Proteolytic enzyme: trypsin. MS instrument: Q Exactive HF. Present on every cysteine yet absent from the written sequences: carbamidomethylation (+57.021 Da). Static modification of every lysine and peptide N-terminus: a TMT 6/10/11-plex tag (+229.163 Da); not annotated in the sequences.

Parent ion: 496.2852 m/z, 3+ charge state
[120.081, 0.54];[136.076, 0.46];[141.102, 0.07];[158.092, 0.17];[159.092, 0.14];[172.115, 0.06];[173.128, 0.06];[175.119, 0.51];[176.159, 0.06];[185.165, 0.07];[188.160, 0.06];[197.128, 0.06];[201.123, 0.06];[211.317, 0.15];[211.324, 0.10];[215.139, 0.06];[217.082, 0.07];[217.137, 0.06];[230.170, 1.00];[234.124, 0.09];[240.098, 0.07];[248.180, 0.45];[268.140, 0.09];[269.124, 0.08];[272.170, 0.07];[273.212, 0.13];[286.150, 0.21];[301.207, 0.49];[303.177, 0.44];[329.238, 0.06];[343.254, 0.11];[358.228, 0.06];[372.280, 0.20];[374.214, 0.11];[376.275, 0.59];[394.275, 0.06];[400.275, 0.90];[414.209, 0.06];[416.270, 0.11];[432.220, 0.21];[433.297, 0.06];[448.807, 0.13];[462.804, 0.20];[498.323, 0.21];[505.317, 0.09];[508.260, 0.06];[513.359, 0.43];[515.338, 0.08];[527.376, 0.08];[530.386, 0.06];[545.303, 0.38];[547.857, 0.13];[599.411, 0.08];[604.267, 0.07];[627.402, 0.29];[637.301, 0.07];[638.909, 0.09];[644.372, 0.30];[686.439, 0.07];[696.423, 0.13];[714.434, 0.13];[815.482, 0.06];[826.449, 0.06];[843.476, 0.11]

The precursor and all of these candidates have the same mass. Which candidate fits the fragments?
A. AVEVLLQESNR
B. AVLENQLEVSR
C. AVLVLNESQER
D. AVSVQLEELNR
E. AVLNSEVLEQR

Selected: E, AVLNSEVLEQR. b and y ions matched in the spectrum: 3 for A, 4 for B, 5 for C, 4 for D and 11 for E.

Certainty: 99%
Annotated peaks: 158.092 [y1-17]; 175.119 [y1]; 217.082 [internal-SE]; 230.170 [intact tag]; 273.212 [a1]; 286.150 [y2-17]; 301.207 [b1]; 303.177 [y2]; 372.280 [a2]; 400.275 [b2]; 414.209 [y3-18]; 432.220 [y3]; 513.359 [b3]; 545.303 [y4]; 599.411 [a4]; 627.402 [b4]; 644.372 [y5]; 686.439 [a5]; 696.423 [b5-18]; 714.434 [b5]; 815.482 [a6]; 826.449 [b6-17]; 843.476 [b6]